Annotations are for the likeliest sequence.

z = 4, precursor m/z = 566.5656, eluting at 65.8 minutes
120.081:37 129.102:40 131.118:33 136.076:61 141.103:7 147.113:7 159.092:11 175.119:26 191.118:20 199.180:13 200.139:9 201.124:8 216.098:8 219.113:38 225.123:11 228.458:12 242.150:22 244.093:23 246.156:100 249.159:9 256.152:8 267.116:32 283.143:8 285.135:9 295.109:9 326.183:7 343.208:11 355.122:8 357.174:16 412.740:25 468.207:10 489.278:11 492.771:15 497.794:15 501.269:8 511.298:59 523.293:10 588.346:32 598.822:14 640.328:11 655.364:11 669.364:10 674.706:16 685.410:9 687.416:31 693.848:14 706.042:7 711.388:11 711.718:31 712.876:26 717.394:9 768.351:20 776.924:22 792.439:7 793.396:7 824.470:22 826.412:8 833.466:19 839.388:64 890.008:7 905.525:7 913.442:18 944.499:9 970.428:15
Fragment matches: y1 175.12; b2-NH3 225.12; b2 242.15; y2 246.16; NEI internal 357.17; y7++ 412.74; b4-NH3 468.21; y4 489.28; y9++ 497.79; y5 588.35; y11++ 598.82; y12++ 655.36; y18+++ 674.71; y6 687.42; b13-H2O++ 711.39; y13++ 712.88; y19+++ 717.39; y14++ 776.92; y7 824.47; y15++ 833.47; y16++ 890.01
Call: LQNEILKDLSDGIHVVKDAR (prob. 0.99)
PTMs: none; Monoisotopic mass: 2262.2332 Da; Precursor mass error: +0.0 ppm; Explained intensity: 38%; Protein match: Cytoskeleton-associated protein 4 (CKAP4, Q07065); Position in protein: 207-226; Protein's organism: Homo sapiens; Precursor neutral mass: 2262.233 Da

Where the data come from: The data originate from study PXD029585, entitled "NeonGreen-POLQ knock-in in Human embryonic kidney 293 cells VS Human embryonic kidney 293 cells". Species of origin: Homo sapiens. Sample conditions: strain: HEK-293T; material: nuclear extract; extract: mNeonGreen-Trap immunoprecipitation. enzyme=trypsin. Instrument: Orbitrap Exploris 480 (fragmentation by HCD).